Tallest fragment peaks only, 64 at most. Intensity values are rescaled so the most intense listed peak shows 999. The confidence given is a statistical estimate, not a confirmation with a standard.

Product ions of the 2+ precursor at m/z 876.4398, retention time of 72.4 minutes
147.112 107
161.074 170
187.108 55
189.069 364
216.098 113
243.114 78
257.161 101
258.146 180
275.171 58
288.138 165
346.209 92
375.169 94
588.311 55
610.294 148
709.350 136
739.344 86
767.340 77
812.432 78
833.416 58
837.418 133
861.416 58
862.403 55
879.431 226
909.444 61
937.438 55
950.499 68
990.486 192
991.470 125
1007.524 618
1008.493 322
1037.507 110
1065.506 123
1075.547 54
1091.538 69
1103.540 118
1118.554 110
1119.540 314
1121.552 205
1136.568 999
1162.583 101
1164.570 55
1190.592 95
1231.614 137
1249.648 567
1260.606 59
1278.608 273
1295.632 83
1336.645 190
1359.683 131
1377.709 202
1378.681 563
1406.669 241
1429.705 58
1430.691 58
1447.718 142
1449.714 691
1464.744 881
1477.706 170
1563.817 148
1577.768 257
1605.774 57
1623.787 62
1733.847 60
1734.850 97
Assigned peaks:
y1 147.112
y2 275.171
y3 346.209
y5 588.311
y10 1136.568
y11 1249.648
y12 1377.709
y13 1464.744
y14 1563.817
b2 189.069
b3 288.138
b4 375.169
b7 767.340
b9 937.438
b10 1065.506
b11 1164.570
b12 1278.608
b13 1406.669
b14 1477.706
b15 1605.774
y2-H2O 257.161
y2-NH3 258.146
y10-H2O 1118.554
y10-NH3 1119.540
y13-NH3 1447.718
b12-H2O 1260.606
a2 161.074
a7 739.344
a9 909.444
a10 1037.507
a13 1378.681
a14 1449.714
a15 1577.768
int(VS) 187.108
int(SQ) 216.098
Assignment: GMVSQLEGLQVNQAQK plus a sodium ion in place of a proton (+21.982 Da), site not determined
Conf.: probable, 90%
Observed mass: 1750.865 Da

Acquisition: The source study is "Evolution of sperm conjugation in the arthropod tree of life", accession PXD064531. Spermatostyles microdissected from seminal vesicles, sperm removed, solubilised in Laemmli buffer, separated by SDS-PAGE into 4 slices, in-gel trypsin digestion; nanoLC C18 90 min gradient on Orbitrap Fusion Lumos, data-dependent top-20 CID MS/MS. The sample: organism: Cuerna striata; material: spermatostyles (pooled from several males); extract: SDS-PAGE gel slice, in-gel tryptic digest; fraction: gel slice 2. For digestion, trypsin was used. The instrument was Orbitrap Fusion Lumos.